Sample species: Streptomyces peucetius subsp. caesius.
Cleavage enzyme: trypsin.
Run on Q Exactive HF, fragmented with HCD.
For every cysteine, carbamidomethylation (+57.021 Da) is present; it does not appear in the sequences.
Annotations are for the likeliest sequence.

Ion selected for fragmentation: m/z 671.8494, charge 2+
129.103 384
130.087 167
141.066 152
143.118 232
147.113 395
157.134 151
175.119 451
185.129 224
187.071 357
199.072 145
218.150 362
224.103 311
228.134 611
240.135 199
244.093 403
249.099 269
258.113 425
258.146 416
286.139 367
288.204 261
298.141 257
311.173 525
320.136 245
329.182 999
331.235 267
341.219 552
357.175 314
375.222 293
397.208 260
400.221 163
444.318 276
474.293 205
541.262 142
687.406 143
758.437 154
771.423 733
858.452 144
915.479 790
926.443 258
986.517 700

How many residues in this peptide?
13 residues long.

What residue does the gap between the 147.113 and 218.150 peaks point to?
Taking the difference yields 71.037, in agreement with alanine (A), residue mass 71.037.

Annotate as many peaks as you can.
y1: 147.113
y2: 218.150
y3: 331.235
y4: 444.318
y6: 687.406
y7: 758.437
b2: 187.071
y1-H2O: 129.103
y1-NH3: 130.087

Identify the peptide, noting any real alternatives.
ADAAQQADQLIAK (0.90)

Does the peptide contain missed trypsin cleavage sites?
Missed cleavages: none.

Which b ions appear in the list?
b2.

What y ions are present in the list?
y1, y2, y3, y4, y6 and y7.